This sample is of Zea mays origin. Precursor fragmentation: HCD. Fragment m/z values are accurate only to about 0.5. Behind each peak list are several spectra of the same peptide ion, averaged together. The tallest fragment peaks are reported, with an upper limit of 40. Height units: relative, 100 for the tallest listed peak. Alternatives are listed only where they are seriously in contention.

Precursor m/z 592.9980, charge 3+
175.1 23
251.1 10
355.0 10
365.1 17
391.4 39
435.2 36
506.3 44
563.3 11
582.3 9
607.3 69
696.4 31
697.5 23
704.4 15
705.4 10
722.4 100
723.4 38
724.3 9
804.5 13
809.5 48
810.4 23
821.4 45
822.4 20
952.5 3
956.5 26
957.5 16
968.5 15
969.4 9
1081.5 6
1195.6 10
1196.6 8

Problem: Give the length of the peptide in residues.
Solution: It has 15 residues.

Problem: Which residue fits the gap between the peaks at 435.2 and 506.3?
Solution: They sit 71.1 apart, and that matches alanine (A) (residue mass 71.0).

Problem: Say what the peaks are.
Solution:
175.1,y1 +R
435.2,y3 +IF
506.3,y4 +A
607.3,y5 +T
722.4,y6 +D
821.4,y7 +V
968.5,y8 +F
1081.5,y9 +L
1195.6,y10 +N
582.3,b5
696.4,b6 +N
809.5,b7 +L
956.5,b8 +F
704.4,y6-H2O
810.4,b7 M+1
822.4,y7 M+1
957.5,b8 M+1
969.4,y8 M+1
1196.6,y10 M+1

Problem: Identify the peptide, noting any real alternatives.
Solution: AFLLHNLFVDTAIFR
Match probability: 0.99

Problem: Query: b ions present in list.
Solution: b5, b6, b7 and b8.